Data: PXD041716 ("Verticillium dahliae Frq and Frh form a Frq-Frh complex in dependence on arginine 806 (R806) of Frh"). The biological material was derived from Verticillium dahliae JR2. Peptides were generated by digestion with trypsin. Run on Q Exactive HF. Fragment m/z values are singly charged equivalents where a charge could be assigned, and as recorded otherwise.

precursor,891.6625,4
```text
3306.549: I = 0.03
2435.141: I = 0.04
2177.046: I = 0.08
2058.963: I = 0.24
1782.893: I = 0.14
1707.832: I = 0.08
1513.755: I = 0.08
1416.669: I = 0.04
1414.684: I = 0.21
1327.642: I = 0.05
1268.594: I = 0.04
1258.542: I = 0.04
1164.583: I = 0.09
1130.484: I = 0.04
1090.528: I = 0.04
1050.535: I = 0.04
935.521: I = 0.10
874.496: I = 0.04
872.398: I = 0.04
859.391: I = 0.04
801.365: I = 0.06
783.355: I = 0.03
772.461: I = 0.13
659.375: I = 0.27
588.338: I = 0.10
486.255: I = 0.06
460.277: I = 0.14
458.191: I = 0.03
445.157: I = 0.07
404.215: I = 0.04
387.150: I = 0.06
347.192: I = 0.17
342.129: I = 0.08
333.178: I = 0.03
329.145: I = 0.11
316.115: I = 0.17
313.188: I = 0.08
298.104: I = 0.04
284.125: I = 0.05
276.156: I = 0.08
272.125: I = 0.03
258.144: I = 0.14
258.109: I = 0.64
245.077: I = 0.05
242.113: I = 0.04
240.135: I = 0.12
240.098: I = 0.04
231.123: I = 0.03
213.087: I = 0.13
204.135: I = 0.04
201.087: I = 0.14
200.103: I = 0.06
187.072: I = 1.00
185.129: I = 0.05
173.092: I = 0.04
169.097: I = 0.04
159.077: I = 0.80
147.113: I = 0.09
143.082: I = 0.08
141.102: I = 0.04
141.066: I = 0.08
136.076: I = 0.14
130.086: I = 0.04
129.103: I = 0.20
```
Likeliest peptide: DAAAEDAEEKVEEPEDKH[Carbamidomethyl]VSYNDYLAQLAEK
P(correct): 0.80
Close rivals: other, 0.20
Interpreted peaks:
```text
3306.549: I = 0.03 y(28)
2435.141: I = 0.04 y(20)
2177.046: I = 0.08 y(18)
2058.963: I = 0.24 unknown
1782.893: I = 0.14 unknown
1707.832: I = 0.08 y(14)
1513.755: I = 0.08 y(13)
1416.669: I = 0.04 unknown
1414.684: I = 0.21 y(12)
1327.642: I = 0.05 y(11)
1268.594: I = 0.04 unknown
1258.542: I = 0.04 b(12)
1164.583: I = 0.09 y(10)
1130.484: I = 0.04 unknown
1090.528: I = 0.04 unknown
1050.535: I = 0.04 y(9)
935.521: I = 0.10 y(8)
874.496: I = 0.04 unknown
872.398: I = 0.04 unknown
859.391: I = 0.04 unknown
801.365: I = 0.06 unknown
783.355: I = 0.03 unknown
772.461: I = 0.13 y(7)
659.375: I = 0.27 y(6)
588.338: I = 0.10 y(5)
486.255: I = 0.06 internal EEKV
460.277: I = 0.14 y(4)
458.191: I = 0.03 b(5)
445.157: I = 0.07 internal EDAE
404.215: I = 0.04 unknown
387.150: I = 0.06 internal AAED
347.192: I = 0.17 y(3)
342.129: I = 0.08 internal PED
333.178: I = 0.03 unknown
329.145: I = 0.11 b(4)
316.115: I = 0.17 internal AED
313.188: I = 0.08 internal LAQ
298.104: I = 0.04 internal AED-H2O
284.125: I = 0.05 unknown
276.156: I = 0.08 y(2)
272.125: I = 0.03 internal AAE
258.144: I = 0.14 y(2)-H2O
258.109: I = 0.64 b(3)
245.077: I = 0.05 internal ED
242.113: I = 0.04 unknown
240.135: I = 0.12 unknown
240.098: I = 0.04 b(3)-H2O
231.123: I = 0.03 unknown
213.087: I = 0.13 unknown
204.135: I = 0.04 unknown
201.087: I = 0.14 internal AE
200.103: I = 0.06 internal AQ
187.072: I = 1.00 b(2)
185.129: I = 0.05 internal LA
173.092: I = 0.04 internal AE-CO
169.097: I = 0.04 unknown
159.077: I = 0.80 a(2)
147.113: I = 0.09 y(1)
143.082: I = 0.08 internal AA
141.102: I = 0.04 unknown
141.066: I = 0.08 unknown
136.076: I = 0.14 Y immonium
130.086: I = 0.04 y(1)-NH3
129.103: I = 0.20 y(1)-H2O
```